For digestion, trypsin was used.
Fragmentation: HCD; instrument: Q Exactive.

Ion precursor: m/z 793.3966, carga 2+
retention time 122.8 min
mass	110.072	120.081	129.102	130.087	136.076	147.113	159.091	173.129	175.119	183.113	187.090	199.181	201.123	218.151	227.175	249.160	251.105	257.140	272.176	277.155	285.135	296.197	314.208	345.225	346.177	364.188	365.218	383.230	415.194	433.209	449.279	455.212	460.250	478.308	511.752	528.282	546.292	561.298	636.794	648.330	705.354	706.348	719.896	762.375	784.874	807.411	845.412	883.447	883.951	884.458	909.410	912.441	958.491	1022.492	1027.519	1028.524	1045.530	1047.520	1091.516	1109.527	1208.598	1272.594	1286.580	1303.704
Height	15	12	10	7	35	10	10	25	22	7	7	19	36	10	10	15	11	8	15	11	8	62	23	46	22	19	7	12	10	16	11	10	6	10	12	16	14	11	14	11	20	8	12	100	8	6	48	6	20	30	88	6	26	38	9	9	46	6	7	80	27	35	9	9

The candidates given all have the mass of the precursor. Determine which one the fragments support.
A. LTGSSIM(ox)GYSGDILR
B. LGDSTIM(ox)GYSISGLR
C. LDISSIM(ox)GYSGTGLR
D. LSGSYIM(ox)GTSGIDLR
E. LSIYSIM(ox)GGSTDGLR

Chosen: E (LSIYSIM(ox)GGSTDGLR). Count of matched b and y ions: 2 for A, 2 for B, 2 for C, 2 for D and 16 for E.

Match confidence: 0.99
Peak assignments: 136.076 [imm(Y)]; 173.129 [a2]; 175.119 [y1]; 183.113 [b2-H2O]; 201.123 [b2]; 249.160 [IY-CO internal]; 251.105 [YS internal]; 277.155 [IY internal]; 296.197 [b3-H2O]; 314.208 [b3]; 345.225 [y3]; 346.177 [SIY-H2O internal]; 364.188 [SIY internal]; 455.212 [y9++]; 460.250 [y4]; 511.752 [y10++]; 546.292 [b5-H2O]; 561.298 [y5]; 636.794 [y12++]; 648.330 [y6]; 705.354 [y7]; 762.375 [y8]; 845.412 [y9-CH4SO]; 909.410 [y9]; 958.491 [y10-CH4SO]; 1022.492 [y10]; 1045.530 [y11-CH4SO]; 1091.516 [y11-H2O]; 1109.527 [y11]; 1208.598 [y12-CH4SO]; 1272.594 [y12]